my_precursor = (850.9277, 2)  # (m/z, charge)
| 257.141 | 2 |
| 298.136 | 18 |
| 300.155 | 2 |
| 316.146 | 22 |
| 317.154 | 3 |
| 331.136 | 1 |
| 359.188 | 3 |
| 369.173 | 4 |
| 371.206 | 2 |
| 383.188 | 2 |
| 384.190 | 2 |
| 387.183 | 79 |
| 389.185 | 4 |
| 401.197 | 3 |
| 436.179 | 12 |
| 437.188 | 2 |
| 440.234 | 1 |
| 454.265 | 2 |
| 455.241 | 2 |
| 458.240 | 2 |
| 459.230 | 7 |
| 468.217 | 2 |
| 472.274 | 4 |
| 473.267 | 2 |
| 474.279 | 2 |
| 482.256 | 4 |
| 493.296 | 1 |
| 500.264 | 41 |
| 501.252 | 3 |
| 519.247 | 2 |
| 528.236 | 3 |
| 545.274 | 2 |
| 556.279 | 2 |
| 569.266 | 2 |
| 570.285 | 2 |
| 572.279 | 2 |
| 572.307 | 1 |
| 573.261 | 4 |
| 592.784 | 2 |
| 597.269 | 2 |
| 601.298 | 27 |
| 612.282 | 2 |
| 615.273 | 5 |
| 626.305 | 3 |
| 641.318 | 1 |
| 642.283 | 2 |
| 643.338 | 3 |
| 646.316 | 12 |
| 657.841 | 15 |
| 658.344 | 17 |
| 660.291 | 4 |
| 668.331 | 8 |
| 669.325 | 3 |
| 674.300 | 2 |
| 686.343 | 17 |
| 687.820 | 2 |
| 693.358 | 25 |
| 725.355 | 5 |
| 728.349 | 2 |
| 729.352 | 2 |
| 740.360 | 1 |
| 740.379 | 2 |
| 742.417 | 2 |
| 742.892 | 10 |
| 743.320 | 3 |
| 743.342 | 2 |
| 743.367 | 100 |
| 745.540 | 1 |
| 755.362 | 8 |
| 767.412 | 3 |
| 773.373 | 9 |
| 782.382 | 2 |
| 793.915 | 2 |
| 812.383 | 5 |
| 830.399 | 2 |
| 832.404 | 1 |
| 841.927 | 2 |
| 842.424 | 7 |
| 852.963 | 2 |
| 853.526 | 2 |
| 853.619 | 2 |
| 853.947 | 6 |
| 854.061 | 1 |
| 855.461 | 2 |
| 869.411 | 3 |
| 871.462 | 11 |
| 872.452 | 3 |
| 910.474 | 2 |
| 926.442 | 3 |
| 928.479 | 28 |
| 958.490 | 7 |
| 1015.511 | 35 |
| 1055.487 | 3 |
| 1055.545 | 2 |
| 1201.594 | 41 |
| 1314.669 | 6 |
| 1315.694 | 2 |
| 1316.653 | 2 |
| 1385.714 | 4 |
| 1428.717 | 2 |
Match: DTVAIWSGKPPLC(+57.02)EK (firm, 99%)
Modifications: carbamidomethylation on C13 | Elemental formula: C76H121N19O23S | Theoretical neutral mass: 1699.8603 Da | Error: -11.5 ppm | Explained intensity: 81% | Cleavages seen: 10 of 14 | Precursor neutral mass: 1699.841 Da
Labelled peaks:
ion	m/z
b3-H2O	298.14
b3	316.15
internal WSG	331.14
a4	359.19
b4-H2O	369.17
internal AIW	371.21
b4	387.18
y3	436.18
internal WSGK	459.23
a5	472.27
b5-H2O	482.26
b5	500.26
y10-NH3 2+	592.78
y10 2+	601.30
y5	646.32
y11 2+	657.84
a6	658.34
b6-H2O	668.33
b6	686.34
y12 2+	693.36
y6-H2O	725.36
y13 2+	742.89
y6	743.37
b7-H2O	755.36
b7	773.37
b8-H2O	812.38
b8	830.40
precursor-H2O 2+	841.93
precursor-NH3 2+	842.42
y7	871.46
y8-H2O	910.47
y8	928.48
b9	958.49
y9	1015.51
b10	1055.55
y10	1201.59
y11	1314.67
y12	1385.71

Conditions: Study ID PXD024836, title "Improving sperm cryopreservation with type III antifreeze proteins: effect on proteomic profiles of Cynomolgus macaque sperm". Sample conditions: organism: Macaca fascicularis; material: sperm. Protein cleavage by trypsin. The data come from timsTOF Pro.